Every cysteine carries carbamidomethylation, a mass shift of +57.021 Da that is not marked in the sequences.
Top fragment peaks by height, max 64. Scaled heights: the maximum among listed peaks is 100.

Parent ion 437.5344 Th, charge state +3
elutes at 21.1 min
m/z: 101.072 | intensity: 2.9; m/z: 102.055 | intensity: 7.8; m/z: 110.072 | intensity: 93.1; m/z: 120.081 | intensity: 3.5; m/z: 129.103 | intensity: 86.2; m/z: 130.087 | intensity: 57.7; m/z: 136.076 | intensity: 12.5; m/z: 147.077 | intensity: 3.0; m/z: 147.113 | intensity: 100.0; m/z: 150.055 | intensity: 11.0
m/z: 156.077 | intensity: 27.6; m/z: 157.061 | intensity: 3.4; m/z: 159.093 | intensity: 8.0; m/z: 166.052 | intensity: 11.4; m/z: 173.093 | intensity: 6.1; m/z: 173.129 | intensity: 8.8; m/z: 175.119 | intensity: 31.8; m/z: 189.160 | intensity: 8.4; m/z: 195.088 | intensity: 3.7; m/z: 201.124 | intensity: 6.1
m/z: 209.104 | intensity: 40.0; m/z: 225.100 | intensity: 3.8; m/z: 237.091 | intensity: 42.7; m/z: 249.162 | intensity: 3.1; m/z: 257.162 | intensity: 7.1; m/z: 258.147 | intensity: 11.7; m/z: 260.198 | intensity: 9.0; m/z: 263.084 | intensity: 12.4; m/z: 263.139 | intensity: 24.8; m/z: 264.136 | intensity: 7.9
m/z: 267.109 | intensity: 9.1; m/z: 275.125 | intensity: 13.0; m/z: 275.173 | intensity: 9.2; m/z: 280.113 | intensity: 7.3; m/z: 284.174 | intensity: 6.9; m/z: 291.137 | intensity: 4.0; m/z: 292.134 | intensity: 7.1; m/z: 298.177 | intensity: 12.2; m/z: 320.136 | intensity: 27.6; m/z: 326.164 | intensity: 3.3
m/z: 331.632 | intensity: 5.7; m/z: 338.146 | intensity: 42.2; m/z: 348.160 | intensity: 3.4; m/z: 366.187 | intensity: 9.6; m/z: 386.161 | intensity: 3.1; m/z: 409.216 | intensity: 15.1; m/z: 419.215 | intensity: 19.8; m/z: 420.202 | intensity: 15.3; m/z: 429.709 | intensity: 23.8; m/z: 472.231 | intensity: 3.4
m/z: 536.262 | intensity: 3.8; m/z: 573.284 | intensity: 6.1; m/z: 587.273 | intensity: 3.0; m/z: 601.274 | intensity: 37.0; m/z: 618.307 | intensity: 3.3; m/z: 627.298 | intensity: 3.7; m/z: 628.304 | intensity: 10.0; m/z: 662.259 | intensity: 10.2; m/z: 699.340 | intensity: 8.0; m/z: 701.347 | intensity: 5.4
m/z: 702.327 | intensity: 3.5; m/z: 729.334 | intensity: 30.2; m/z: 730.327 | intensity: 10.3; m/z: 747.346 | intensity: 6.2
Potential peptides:
1. HHEEEIDHHK | 99%
Chemical formula: C55H79N19O19
Monoisotopic mass: 1309.5800 Da
Precursor error: +1.1 ppm
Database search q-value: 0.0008
Precursor neutral mass: 1309.581 Da
Residues the ladder does not order: D7-H8
Fragment ions:
- y1, 147.113
- y2, 284.174
- y4, 536.262
- y9++, 587.273
- b2, 275.125
- b4++, 267.109
- b5, 662.259
- b5++, 331.632
- y1-H2O, 129.103
- y1-NH3, 130.087
- b3-H2O, 386.161
- Imm-E, 102.055
- Imm-H, 110.072

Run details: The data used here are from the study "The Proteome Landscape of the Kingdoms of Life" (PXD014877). Experimental condition: organism: Gallus gallus; fraction: high-pH fraction 7. Enzyme used for proteolysis: trypsin. How were the spectra acquired? On Q Exactive, using HCD.